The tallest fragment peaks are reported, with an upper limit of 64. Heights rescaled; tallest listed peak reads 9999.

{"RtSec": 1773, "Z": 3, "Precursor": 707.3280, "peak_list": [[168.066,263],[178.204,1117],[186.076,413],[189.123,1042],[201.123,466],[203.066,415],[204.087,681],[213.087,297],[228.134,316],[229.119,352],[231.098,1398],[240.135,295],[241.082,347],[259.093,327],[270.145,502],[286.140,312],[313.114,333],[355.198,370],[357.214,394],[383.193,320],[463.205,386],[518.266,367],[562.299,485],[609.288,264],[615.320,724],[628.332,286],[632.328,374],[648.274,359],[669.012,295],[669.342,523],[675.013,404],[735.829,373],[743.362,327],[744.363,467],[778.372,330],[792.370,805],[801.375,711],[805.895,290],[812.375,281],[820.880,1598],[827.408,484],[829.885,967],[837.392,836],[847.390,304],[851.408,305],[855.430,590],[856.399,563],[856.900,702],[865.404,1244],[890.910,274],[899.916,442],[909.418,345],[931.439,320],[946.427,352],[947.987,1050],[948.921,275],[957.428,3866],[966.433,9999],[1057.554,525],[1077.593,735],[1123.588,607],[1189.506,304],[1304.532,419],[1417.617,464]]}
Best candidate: EEGAKLDQDSDRSGLGASDLG
Confidence: 90%
Chemical formula: C84H138N26O38 | Calculated mass: 2118.9665 Da | Precursor error: -2.1 ppm | Explained intensity: 61% | Bonds covered: 8 of 20 | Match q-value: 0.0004 | Source protein: Dehydrin (LOC112282923, A9U2L3) | Observed mass: 2118.962 Da | Stretches of unproven order: G3-L6, Q8-G14, S18-D19, L20-G21
Fragment annotation: y2 = 189.123; y7 = 632.328; b2 = 259.093; b6 = 628.332; b7 = 743.362; b15(2+) = 801.375; b16(2+) = 829.885; b17(2+) = 865.404; b19(2+) = 966.433; y3-H2O = 286.140; b2-H2O = 241.082; b14-H2O(2+) = 735.829; b15-H2O(2+) = 792.370; b16-H2O(2+) = 820.880; b17-H2O(2+) = 856.399; b18-H2O(2+) = 899.916; b19-H2O(2+) = 957.428; a2 = 231.098; LD-CO internal = 201.123; DS internal = 203.066; GLG internal = 228.134; LD internal = 229.119; KLD internal = 357.214; b17-H2O(2+) M+1 = 856.900

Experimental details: The sample was obtained from Physcomitrium patens. Sample details: material: gametophore; extract: endogenous peptides. Data were acquired on peptides that had not been treated with a protease. Note that the data were acquired on Q Exactive HF with HCD fragmentation.